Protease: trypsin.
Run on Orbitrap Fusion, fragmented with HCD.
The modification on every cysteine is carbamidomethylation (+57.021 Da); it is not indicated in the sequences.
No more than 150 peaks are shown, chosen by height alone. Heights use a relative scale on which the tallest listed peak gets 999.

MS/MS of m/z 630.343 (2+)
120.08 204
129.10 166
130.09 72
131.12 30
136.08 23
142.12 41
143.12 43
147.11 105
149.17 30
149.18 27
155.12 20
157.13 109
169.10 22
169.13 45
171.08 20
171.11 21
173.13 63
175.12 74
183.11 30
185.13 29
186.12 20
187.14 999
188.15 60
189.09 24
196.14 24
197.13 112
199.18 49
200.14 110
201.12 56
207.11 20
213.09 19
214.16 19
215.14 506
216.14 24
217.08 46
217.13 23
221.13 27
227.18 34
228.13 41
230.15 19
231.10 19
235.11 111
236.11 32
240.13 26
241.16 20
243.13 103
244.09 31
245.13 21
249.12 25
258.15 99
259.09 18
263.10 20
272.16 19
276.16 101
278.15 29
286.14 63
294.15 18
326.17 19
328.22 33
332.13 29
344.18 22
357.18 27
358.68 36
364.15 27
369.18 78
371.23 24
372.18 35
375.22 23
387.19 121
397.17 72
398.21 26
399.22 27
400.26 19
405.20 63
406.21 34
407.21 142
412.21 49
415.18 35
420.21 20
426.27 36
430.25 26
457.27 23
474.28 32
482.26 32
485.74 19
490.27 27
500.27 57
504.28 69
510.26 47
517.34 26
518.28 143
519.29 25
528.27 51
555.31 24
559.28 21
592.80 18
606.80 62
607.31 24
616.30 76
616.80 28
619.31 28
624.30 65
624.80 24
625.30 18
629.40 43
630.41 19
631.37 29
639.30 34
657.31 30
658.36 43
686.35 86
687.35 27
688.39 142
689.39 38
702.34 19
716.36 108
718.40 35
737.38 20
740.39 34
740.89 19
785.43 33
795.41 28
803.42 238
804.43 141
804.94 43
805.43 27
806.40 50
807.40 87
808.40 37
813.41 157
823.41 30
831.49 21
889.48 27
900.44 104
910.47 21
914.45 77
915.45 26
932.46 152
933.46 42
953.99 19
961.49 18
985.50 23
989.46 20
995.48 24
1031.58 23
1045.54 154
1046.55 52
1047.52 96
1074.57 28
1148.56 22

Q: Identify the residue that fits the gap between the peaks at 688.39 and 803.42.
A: Gap: 115.03 | Match: asparagine (N) with deamidation | Residue mass: 115.03

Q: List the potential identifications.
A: TLLEN[Deamidated]GILEEK
Probability correct: 0.99
Next best: none

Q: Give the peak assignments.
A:
ion	m/z
y1	147.11
y2	276.16
y3	405.20
y4	518.28
y6	688.39
y7	803.42
y8	932.46
y9	1045.54
b2	215.14
b3	328.22
y1-H2O	129.10
y1-NH3	130.09
y2-H2O	258.15
y3-H2O	387.19
y4-H2O	500.27
y8-H2O	914.45
b2-H2O	197.13
a2	187.14
int GI-CO	143.12
int GI	171.11
int LL-CO	199.18
int LL	227.18
int EE-CO	231.10
int LE	243.13
int EE	259.09
int N[Deamidated]GI	286.14
int LEE	372.18
int N[Deamidated]GIL	399.22
int LEN[Deamidated]G	415.18
a2 M+1	188.15
b2 M+1	216.14
y3 M+1	406.21
y4 M+1	519.29
y6 M+1	689.39
y8-H2O M+1	915.45
y8 M+1	933.46
y9 M+1	1046.55

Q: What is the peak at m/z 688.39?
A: m/z 688.39 represents y6, namely the last 6 residues (GILEEK), charge 1+.

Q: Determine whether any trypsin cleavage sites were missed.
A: Missed cleavages: none.